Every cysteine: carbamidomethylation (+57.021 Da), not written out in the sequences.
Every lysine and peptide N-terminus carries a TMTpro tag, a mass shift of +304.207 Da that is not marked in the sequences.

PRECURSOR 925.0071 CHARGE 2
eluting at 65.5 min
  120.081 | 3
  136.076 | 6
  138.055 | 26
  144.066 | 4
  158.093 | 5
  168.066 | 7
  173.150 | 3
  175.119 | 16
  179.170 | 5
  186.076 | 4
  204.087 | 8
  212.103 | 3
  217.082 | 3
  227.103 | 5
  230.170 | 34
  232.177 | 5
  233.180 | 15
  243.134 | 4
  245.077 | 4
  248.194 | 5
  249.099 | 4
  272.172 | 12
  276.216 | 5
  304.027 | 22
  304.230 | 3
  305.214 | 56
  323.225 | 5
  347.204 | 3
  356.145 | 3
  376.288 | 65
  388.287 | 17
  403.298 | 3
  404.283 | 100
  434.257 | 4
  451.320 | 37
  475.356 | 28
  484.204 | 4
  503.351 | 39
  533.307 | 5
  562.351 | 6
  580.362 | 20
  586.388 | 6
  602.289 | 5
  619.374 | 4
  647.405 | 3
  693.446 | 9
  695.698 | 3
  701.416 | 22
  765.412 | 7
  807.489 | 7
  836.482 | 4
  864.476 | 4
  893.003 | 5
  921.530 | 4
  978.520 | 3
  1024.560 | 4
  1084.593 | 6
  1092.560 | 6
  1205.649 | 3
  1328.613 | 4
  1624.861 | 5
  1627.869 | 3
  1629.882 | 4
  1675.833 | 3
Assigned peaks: 136.076: Imm-Y, 243.134: int LE, 305.214: intact tag, 376.288: a1+, 404.283: b1+, 451.320: y1+, 475.356: a2+, 503.351: b2+, 562.351: y2-H2O+, 580.362: y2+, 586.388: b3-CH4SO+, 693.446: y3+, 701.416: b4-CH4SO+, 765.412: b4+, 807.489: y4+, 864.476: b5-CH4SO+, 893.003: p-CH4SO++, 921.530: y5+, 978.520: b6-CH4SO+, 1084.593: y6+, 1092.560: b7-CH4SO+, 1205.649: b8-CH4SO+
Possible identities: {"VVM[+15.9949]DYNNLEK": "confident"}
Elemental formula: C69[13C]14H135N15[15N]4O25S | Monoisotopic mass: 1847.9948 Da | Precursor error: +2.6 ppm | Bonds covered: 8 of 9 | Source protein: Purine nucleoside phosphorylase (Pnp, P85973) | Protein's organism: Rattus norvegicus | Residues whose order the peaks leave open: M3-D4

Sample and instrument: Species: Rattus norvegicus. Sample details: strain: Wistar (RjHan:WI), male; material: liver; fraction: 2. Proteins were cut into peptides with trypsin. Mass spectrometer: Q Exactive HF. Fragmentation method: HCD.